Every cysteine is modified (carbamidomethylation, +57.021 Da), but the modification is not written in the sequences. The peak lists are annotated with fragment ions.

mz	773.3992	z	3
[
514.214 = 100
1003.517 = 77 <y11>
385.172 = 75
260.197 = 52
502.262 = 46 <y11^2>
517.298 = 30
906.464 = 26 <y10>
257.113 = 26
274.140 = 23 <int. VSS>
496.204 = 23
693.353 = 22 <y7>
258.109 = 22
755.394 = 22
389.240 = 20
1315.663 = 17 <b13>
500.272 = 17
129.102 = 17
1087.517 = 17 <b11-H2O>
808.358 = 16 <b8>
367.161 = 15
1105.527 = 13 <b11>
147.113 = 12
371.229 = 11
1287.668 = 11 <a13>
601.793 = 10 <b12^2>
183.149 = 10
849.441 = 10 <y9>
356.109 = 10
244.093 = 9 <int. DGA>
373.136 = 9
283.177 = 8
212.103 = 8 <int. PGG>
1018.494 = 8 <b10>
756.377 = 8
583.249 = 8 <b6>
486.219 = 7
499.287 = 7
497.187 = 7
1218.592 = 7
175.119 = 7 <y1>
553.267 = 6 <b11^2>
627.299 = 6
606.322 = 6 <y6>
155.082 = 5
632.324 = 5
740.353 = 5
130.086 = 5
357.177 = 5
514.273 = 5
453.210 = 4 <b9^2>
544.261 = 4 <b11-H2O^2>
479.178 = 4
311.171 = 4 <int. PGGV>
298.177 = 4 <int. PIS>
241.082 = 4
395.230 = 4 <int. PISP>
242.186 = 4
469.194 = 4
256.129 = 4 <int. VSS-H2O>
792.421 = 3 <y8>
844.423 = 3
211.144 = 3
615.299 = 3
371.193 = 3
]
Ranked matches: {"TTDGAHPQPISPIPGGVSSSGLSR": "99%"}
Modified residues: none
Calculated mass: 2317.1662 Da
Precursor mass error: +4.1 ppm
Explained intensity: 39%
Bond coverage: 13 of 23
Source protein: Endothelial cell-selective adhesion molecule (ESAM, Q96AP7)
Protein positions: 349-372
Observed mass: 2317.176 Da

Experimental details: The sample was prepared from Homo sapiens. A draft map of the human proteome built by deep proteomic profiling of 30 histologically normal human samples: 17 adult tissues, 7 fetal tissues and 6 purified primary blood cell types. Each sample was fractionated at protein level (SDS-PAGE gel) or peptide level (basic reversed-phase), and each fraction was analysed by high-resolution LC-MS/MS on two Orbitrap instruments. Conditions of this sample: clinical group: histologically normal; time: fetal; material: gut; extract: basic reversed-phase peptide fractionation; method: basic reversed-phase fractionation, LTQ Orbitrap Elite; fraction: 09. The data were collected using HCD fragmentation.